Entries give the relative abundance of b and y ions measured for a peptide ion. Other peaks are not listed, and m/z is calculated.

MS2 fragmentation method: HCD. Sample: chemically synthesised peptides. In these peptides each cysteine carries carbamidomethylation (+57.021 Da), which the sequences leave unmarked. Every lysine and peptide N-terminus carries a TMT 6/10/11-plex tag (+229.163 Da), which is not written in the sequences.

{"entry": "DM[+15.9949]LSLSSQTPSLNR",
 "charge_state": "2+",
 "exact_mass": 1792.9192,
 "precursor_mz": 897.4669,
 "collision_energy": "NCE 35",
 "mzs": [175.1190,289.1619,345.1971,489.2780,492.2325,586.3307,605.3166,687.3784,692.3486,805.4327,815.4370,892.4647,902.4690,979.4968,989.5010,1102.5851,1107.5553,1189.6172,1208.6030,1302.7012,1449.7366],
 "intensities": [0.410,0.060,1.000,0.030,0.130,0.400,0.080,0.110,0.080,0.070,0.140,0.060,0.150,0.020,0.250,0.160,0.030,0.220,0.040,0.120,0.020],
 "ann": ["y1","y2","b1","y4","b2","y5","b3","y6","b4","b5","y7","b6","y8","b7","y9","y10","b8","y11","b9","y12","y13"]}

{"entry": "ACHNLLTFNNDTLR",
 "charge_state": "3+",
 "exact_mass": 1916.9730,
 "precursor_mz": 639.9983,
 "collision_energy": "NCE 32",
 "mzs": [175.1190,299.6521,301.2073,356.6736,389.2507,413.2156,461.2380,469.7576,504.2776,520.2814,598.2969,712.3398,732.3635,825.4239,879.4319,938.5079,980.4796,1093.5636,1206.6477,1320.6907],
 "intensities": [0.060,0.130,0.020,1.000,0.070,0.450,0.060,0.060,0.010,0.020,0.110,0.050,0.120,0.030,0.170,0.020,0.360,0.180,0.040,0.010],
 "ann": ["y1","b3++","b1","b4++","y3","b5++","b2","b6++","y4","b7++","b3","b4","y6","b5","y7","b6","y8","y9","y10","y11"]}

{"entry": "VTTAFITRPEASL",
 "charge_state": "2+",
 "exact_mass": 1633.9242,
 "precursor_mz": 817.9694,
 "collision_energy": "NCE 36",
 "mzs": [132.1019,219.1339,290.1711,329.2386,430.2863,516.2664,531.3340,560.3398,602.3711,608.8662,672.3675,673.3875,708.9061,749.4395,752.4221,773.4152,862.5236,886.4993,963.5712,1033.5676,1104.6047,1119.6724,1205.6525,1306.7002],
 "intensities": [0.030,0.090,0.020,1.000,0.380,0.330,0.310,0.330,0.530,0.020,0.090,0.290,0.060,0.710,0.130,0.150,0.340,0.100,0.140,0.180,0.180,0.020,0.170,0.460],
 "ann": ["y1","y2","y3","b1","b2","y5","b3","b8++","b4","b9++","y6","b10++","b11++","b5","b12++","y7","b6","y8","b7","y9","y10","b8","y11","y12"]}

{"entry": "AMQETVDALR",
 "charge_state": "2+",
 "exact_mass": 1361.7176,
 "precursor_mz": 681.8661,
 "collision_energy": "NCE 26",
 "mzs": [175.1190,288.2030,301.2073,359.2401,432.2478,560.3064,573.3355,674.3832,689.3490,790.3967,889.4651,931.4843,1004.4920,1062.5248,1075.5292,1188.6132],
 "intensities": [0.590,0.030,0.150,1.000,0.090,0.060,0.040,0.210,0.170,0.070,0.080,0.080,0.830,0.180,0.210,0.260],
 "ann": ["y1","y2","b1","y3","b2","b3","y5","y6","b4","b5","b6","y8","b7","y9","b8","b9"]}

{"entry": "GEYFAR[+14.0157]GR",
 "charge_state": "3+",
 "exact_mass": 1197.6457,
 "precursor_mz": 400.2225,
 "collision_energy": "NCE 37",
 "mzs": [175.1190,232.1404,287.1917,310.6850,392.2166,416.2343,456.7379,473.2943,579.2976,726.3660],
 "intensities": [0.380,0.360,0.320,0.070,0.360,1.000,0.110,0.070,0.650,0.200],
 "ann": ["y1","y2","b1","y5++","y6++","b2","y7++","y4","b3","b4"]}

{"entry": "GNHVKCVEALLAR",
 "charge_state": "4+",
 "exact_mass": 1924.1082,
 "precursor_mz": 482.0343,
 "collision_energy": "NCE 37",
 "mzs": [175.1190,236.6657,246.1561,269.6504,287.1917,319.1846,332.2115,359.2401,385.5550,401.2346,418.5778,461.5920,472.3242,485.2711,497.8135,508.9676,538.2935,543.3613,577.8289,584.3395,627.3631,637.3619,644.8841,672.4039,691.8844,694.4183,727.4030,771.4723,783.9449,840.4870,931.5030],
 "intensities": [0.350,0.010,0.140,0.900,0.060,0.170,0.480,0.270,0.350,0.910,0.080,0.230,0.250,0.130,0.250,0.010,1.000,0.540,0.100,0.020,0.040,0.060,0.860,0.570,0.110,0.180,0.080,0.140,0.020,0.020,0.180],
 "ann": ["y1","y4++","y2","b3++","b1","b4++","b5+++","y3","b6+++","b2","b7+++","b8+++","y4","b9+++","b5++","y11+++","b3","y5","b6++","b12+++","b7++","b4","y9++","y6","b8++","y10++","b9++","y7","b10++","b11++","y8"]}

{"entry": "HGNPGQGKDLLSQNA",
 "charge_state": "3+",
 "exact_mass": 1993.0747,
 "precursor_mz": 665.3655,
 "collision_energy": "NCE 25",
 "mzs": [204.0979,269.6504,332.1565,346.6875,367.2291,410.7168,419.1885,424.2506,439.2275,532.2725,538.2935,617.8565,675.3699,692.3677,728.9015,731.9120,788.4540,820.4263,831.9700,895.9993],
 "intensities": [0.220,0.040,0.110,0.070,0.040,0.120,0.170,0.030,0.040,0.030,0.320,0.160,0.220,0.050,0.220,0.370,1.000,0.040,0.240,0.240],
 "ann": ["y2","b3++","y3","b5++","b1","b6++","y4","b2","b7++","y5","b3","b8++","b9++","b5","y12++","b10++","b11++","b6","b12++","b13++"]}

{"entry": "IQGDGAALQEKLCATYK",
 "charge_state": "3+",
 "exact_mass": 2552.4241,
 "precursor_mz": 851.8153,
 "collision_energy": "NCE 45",
 "mzs": [343.2543,376.2757,471.3128,528.3343,539.3391,640.3867,643.3613,700.3827,711.4238,771.4199,785.4537,842.4570,871.4545,955.5410,957.5296,984.5386,1083.5996,1212.6422],
 "intensities": [1.000,0.890,0.470,0.140,0.390,0.280,0.840,0.460,0.270,0.690,0.070,0.630,0.280,0.210,0.100,0.150,0.140,0.150],
 "ann": ["b1","y1","b2","b3","y2","y3","b4","b5","y4","b6","b11++","b7","y5","b8","b14++","y6","b9","b10"]}